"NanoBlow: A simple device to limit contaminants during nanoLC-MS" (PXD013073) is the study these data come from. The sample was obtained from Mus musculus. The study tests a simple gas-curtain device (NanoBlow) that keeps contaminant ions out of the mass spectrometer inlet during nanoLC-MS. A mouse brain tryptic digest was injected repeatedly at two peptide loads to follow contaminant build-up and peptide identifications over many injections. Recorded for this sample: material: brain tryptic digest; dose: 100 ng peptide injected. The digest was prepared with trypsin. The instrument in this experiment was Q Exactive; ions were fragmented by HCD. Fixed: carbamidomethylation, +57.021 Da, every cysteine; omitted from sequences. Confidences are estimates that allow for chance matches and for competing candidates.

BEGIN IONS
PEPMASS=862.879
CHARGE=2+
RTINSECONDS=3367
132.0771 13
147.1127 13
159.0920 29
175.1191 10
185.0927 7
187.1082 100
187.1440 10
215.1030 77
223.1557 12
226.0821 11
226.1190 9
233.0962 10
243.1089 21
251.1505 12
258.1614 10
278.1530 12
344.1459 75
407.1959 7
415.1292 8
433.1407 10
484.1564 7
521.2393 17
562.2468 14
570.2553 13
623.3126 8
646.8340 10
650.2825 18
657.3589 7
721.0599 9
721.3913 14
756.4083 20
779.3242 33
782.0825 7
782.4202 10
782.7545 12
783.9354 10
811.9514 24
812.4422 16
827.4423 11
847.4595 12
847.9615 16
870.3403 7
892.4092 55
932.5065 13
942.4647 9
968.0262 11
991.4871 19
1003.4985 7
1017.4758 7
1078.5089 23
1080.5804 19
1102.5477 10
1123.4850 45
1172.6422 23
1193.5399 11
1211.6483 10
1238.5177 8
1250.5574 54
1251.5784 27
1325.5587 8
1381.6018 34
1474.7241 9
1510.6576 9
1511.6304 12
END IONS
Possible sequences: {"DVEMGN[Deamidated]SVIEENEMK": "very strong, 99%"}
PTMs: deamidation on N6
Elemental formula: C69H113N17O30S2
Calculated mass: 1723.7281 Da
Explained intensity: 47%
Cleavages seen: 13 of 14
From protein: Excitatory amino acid transporter 1 (Slc1a3, P56564)
Location: 506-520
Protein's organism: Mus musculus
Neutral mass: 1723.743 Da
Residues the ladder does not order: D1-V2
Fragment ions:
187.1082: a2
215.1030: b2
344.1459: b3
892.4092: y7
1250.5574: y11
1381.6018: y12
779.3242: y6
1078.5089: y9
991.4871: y8
650.2825: y5
521.2393: y4
147.1127: y1
278.1530: y2
1193.5399: y10
433.1407: int(EMGN[Deamidated])
407.1959: y3